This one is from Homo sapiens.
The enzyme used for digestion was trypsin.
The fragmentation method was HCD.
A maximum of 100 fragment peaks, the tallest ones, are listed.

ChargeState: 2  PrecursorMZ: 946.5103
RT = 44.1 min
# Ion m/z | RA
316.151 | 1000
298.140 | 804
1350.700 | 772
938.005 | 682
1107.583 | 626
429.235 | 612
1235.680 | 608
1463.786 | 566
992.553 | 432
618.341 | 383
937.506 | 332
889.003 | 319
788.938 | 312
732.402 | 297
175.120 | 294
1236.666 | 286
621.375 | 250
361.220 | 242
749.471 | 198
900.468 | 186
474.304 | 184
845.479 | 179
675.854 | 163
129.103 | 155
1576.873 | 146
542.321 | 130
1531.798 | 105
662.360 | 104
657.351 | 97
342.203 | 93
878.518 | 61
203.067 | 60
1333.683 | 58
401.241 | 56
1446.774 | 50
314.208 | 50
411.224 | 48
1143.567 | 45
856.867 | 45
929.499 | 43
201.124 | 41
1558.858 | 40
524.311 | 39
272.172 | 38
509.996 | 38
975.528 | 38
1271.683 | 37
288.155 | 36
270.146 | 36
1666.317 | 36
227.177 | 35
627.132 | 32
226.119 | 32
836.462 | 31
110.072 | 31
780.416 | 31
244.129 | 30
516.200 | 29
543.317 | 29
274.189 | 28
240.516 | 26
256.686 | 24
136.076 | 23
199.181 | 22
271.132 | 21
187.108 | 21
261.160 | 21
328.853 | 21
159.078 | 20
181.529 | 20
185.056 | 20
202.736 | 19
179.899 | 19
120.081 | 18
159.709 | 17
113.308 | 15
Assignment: DSLLLDKDNEKFLSVR [99%]
Modified residues: none
Calculated monoisotopic mass: 1891.0051 Da
Mass error: +0.5 ppm
Explained intensity: 90%
Source protein: Interleukin-1 receptor type 2 (IL1R2, P27930)
Precursor neutral mass: 1891.006 Da
Peak annotations: y1 (175.120); y2 (274.189); y3 (361.220); y4 (474.304); y5 (621.375); y6 (749.471); y7 (878.518); y8 (992.553); y9 (1107.583); y10 (1235.680); y10^2+ (618.341); y11 (1350.700); y11^2+ (675.854); y12 (1463.786); y12^2+ (732.402); y13 (1576.873); y13^2+ (788.938); y14^2+ (845.479); y15^2+ (889.003); b2 (203.067); b3 (316.151); b4 (429.235); b5 (542.321); b6 (657.351); b8 (900.468); b10 (1143.567); b13 (1531.798); y8-17 (975.528); y11-17 (1333.683); y12-17 (1446.774); y13-18 (1558.858); y13-17^2+ (780.416); b2-18 (185.056); b3-18 (298.140); b4-18 (411.224); b5-18 (524.311); a3 (288.155); a4 (401.241); precursor-18^2+ (937.506); precursor-17^2+ (938.005); internal-SV (187.108); internal-LL-28 (199.181); internal-SL (201.124); internal-LL (227.177); internal-DK (244.129); internal-FL (261.160); internal-SLL (314.208); internal-LLD (342.203); immonium F (120.081)